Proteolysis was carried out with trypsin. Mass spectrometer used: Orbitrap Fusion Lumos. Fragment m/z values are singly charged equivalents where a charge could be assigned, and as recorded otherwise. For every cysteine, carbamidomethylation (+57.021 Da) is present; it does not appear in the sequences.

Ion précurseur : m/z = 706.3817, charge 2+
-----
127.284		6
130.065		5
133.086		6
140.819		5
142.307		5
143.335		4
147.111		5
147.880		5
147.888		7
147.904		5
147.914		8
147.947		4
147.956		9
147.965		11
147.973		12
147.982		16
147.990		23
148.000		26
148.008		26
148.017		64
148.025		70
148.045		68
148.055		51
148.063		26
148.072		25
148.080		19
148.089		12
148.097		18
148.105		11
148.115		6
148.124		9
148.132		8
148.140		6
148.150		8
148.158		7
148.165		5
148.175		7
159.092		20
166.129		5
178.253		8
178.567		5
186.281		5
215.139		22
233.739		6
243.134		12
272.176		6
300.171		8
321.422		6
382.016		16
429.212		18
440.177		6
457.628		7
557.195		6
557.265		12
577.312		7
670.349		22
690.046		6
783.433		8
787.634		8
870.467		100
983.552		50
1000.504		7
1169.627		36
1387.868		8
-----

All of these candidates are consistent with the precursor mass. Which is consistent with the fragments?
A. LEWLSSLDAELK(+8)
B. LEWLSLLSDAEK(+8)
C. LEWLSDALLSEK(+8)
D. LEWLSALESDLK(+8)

LEWLSLLSDAEK(+8), candidate B. Ion types: b and y; matched: 6 for A, 8 for B, 6 for C and 6 for D.

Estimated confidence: confident, 99%
Peak identities:
  159.092 imm(W)
  215.139 a2
  243.134 b2
  429.212 b3
  557.265 y5
  670.349 y6
  783.433 y7
  870.467 y8
  983.552 y9
  1169.627 y10